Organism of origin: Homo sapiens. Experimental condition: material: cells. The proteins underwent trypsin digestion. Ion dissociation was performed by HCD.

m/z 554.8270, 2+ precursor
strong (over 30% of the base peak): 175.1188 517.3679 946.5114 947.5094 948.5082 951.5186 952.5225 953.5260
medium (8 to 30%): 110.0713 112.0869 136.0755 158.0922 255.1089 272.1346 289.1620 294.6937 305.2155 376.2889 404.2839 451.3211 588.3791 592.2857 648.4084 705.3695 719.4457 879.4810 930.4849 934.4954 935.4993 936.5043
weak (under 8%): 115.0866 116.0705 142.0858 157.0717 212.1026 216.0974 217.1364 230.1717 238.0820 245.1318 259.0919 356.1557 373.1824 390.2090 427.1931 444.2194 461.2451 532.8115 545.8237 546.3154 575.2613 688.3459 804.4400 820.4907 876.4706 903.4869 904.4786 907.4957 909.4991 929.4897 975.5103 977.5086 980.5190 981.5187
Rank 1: (+304.21)-VIMATNR
Posterior probability: 0.50
Runners-up: (+304.21)-VLMATNR (0.50)
The I/L forms fit the peaks equally well.
Measured neutral mass: 1107.639 Da
Assigned peaks, taking the likeliest candidate:
175.1188  y1+
517.3679  b2+
404.2839  b1+
648.4084  b3+
719.4457  b4+
705.3695  y6+
272.1346  y2-NH3+
158.0922  y1-NH3+
376.2889  a1+
112.0869  imm(R-NH3)
305.2155  cleaved tag
592.2857  y5+
289.1620  y2+
373.1824  y3-NH3+
461.2451  y4+
390.2090  y3+
444.2194  y4-NH3+
820.4907  b5+
575.2613  y5-NH3+
546.3154  precursor-NH3++
688.3459  y6-NH3+
545.8237  precursor-H2O++